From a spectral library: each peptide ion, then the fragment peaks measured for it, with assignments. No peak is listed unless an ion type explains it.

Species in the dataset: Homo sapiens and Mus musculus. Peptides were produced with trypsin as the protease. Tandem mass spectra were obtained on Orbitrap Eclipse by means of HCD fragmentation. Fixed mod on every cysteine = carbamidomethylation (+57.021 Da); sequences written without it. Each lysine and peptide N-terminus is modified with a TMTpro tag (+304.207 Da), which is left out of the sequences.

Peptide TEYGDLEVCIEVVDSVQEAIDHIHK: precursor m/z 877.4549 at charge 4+
136.076 186 immonium Y
305.215 97 tag ion
329.147 82 internal QEA
336.119 110 internal YGD
403.164 129 internal CIE
406.263 83 b1
451.321 475 y1
535.306 356 b2
588.380 454 y2
689.371 86 y9-NH3^2
698.370 190 b3
701.463 124 y3
838.524 145 y4
848.455 120 y12^2
870.417 999 b5
953.549 135 y5
983.503 237 b6
1112.544 567 b7
1137.674 110 y7
1211.612 183 b8
Reliability: near certain

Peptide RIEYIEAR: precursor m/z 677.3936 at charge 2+
136.076 61 immonium Y
158.092 111 y1-NH3
175.119 491 y1
229.129 99 y2-NH3
243.134 59 internal IE
246.156 999 y2
406.197 51 internal IEY
433.756 37 b4^2
461.316 110 b1
554.819 132 b6^2
557.373 50 b2-NH3
651.346 183 y5
668.389 37 prec-H2O^2
668.881 704 prec-NH3^2
675.447 69 a3
686.415 198 b3-NH3
703.442 117 b3
780.388 65 y6
838.510 50 a4
849.478 203 b4-NH3
866.505 82 b4
893.472 144 y7
951.593 144 a5
962.562 90 b5-NH3
979.589 76 b5
1080.636 476 a6
1091.604 86 b6-NH3
1108.630 534 b6
Reliability: near certain

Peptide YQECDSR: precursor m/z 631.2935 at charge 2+
136.075 31 immonium Y
158.092 90 y1-NH3
175.119 160 y1
240.096 18 internal QE-H2O
244.141 21 y2-H2O
245.124 90 y2-NH3
258.109 34 internal QE
262.151 999 y2
276.065 31 internal CD
305.215 45 tag ion
360.152 35 y3-NH3
363.098 20 internal CDS
377.178 34 y3
440.284 69 a1
468.279 145 b1
520.183 45 y4-NH3
533.168 14 internal QECD
537.209 86 y4
568.342 22 a2
596.338 86 b2
666.252 24 y5
697.386 24 a3
725.381 72 b3
777.287 24 y6-NH3
794.312 41 y6
857.415 16 a4
885.412 22 b4
1000.439 111 b5
Reliability: near certain

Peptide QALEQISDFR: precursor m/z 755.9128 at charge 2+
120.081 61 immonium F
158.092 55 y1-NH3
175.119 190 y1
240.098 36 internal EQ-H2O
258.108 29 internal EQ
305.161 105 y2-NH3
305.214 85 tag ion
322.187 999 y2
371.193 41 internal LEQ
405.278 45 a1
433.273 146 b1
437.215 20 y3
442.230 34 internal ALEQ
504.310 155 b2
507.220 22 y4-NH3
524.247 35 y4
617.394 89 b3
637.329 21 y5
718.443 20 a4
746.437 116 b4
747.378 22 y6-H2O
765.388 92 y6
874.495 102 b5
894.429 40 y7
987.580 23 b6
1007.513 33 y8
1078.551 82 y9
1189.636 45 b8
Reliability: near certain